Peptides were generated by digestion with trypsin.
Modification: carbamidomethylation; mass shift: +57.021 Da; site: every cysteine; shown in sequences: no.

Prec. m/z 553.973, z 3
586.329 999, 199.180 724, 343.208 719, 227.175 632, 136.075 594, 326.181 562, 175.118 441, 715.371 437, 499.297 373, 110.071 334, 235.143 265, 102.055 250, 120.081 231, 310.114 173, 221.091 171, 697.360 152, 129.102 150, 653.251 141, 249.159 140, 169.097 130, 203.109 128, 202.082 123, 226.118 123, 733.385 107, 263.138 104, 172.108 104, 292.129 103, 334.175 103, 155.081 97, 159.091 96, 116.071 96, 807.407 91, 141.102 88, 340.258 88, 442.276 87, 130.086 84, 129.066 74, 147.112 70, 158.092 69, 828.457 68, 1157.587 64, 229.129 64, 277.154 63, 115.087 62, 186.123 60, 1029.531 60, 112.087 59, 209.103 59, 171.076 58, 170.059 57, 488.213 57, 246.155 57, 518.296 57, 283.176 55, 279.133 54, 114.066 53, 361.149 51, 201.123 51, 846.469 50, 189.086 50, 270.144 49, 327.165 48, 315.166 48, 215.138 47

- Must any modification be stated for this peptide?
  Modifications to report: none.

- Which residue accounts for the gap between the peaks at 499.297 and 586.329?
  Between the peaks lies a gap of 87.032, matching serine (S), for which the residue mass is 87.032.

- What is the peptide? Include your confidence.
  LLIYGASNLESGVPAR - near certain

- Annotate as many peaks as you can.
  - 175.118: y1
- 246.155: y2
- 343.208: y3
- 172.108: y3++
- 442.276: y4
- 499.297: y5
- 586.329: y6
- 715.371: y7
- 828.457: y8
- 1029.531: y10
- 1157.587: y12
- 227.175: b2
- 340.258: b3
- 158.092: y1-NH3
- 229.129: y2-NH3
- 326.181: y3-NH3
- 697.360: y7-H2O
- 199.180: a2
- 129.066: int. GA
- 141.102: int. PA-CO
- 169.097: int. PA
- 202.082: int. SN
- 221.091: int. YG
- 249.159: int. IY-CO
- 277.154: int. IY
- 292.129: int. YGA
- 315.166: int. SNL
- 334.175: int. IYG
- 102.055: imm E
- 112.087: imm R-NH3
- 136.075: imm Y

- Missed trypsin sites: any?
  No, none.